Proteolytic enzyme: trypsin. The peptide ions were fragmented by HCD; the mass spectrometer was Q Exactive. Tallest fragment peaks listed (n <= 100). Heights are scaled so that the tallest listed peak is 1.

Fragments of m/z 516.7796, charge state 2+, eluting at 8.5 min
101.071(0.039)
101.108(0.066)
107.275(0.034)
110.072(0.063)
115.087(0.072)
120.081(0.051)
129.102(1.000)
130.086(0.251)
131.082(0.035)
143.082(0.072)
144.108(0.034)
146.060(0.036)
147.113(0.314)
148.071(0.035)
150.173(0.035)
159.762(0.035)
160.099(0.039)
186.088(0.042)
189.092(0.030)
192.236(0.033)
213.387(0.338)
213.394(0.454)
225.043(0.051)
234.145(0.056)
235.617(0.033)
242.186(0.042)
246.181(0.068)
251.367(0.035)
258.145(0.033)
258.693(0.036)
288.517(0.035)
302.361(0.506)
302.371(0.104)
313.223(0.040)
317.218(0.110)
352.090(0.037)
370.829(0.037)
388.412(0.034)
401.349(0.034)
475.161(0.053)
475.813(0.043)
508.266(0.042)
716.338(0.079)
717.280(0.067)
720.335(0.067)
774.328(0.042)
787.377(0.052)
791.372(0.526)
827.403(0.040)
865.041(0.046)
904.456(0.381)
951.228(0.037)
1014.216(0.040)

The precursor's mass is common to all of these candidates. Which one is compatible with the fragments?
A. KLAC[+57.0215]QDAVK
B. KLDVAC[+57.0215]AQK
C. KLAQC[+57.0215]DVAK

A
How many b and y ions does each candidate match? 10 for A, 4 for B and 8 for C.

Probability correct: 0.99
Fragment matches:
- Imm-Q, 101.071
- a1, 101.108
- y1-H2O, 129.102
- y1-NH3, 130.086
- y1, 147.113
- b2, 242.186
- y2, 246.181
- b3, 313.223
- y3, 317.218
- internal AC[+57.0215]QD, 475.161
- precursor-NH3^2+, 508.266
- b6, 716.338
- y6, 720.335
- b7, 787.377
- y7, 791.372
- y8, 904.456